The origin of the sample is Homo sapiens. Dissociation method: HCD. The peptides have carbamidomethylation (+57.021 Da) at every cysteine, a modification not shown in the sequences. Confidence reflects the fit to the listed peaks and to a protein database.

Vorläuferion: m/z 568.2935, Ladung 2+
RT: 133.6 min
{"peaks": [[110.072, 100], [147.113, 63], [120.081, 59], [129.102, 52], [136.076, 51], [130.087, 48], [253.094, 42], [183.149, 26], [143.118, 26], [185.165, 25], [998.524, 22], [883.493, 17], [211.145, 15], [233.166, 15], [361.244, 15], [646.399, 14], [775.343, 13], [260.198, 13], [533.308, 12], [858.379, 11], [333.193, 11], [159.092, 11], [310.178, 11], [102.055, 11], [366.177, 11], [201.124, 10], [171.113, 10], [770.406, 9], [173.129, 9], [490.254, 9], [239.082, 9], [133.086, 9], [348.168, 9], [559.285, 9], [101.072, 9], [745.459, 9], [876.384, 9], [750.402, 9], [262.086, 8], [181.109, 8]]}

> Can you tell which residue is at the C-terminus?
That is lysine (K).

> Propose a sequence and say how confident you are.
{"HDLFFDTLK": 0.99}

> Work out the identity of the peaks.
| m/z | ion |
|---|---|
| 147.113 | y1 |
| 260.198 | y2 |
| 361.244 | y3 |
| 770.406 | y6 |
| 883.493 | y7 |
| 998.524 | y8 |
| 253.094 | b2 |
| 366.177 | b3 |
| 775.343 | b6 |
| 876.384 | b7 |
| 129.102 | y1-18 |
| 130.087 | y1-17 |
| 348.168 | b3-18 |
| 858.379 | b7-18 |
| 559.285 | prec-18(2+) |
| 110.072 | imm(H) |
| 120.081 | imm(F) |

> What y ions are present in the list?
y1, y2, y3, y6, y7 and y8.

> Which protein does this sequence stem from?
Glycine dehydrogenase (decarboxylating), mitochondrial (GLDC, P23378), residues 431 to 439.

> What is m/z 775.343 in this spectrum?
m/z 775.343 represents b6, namely the first 6 residues (HDLFFD), charge 1+.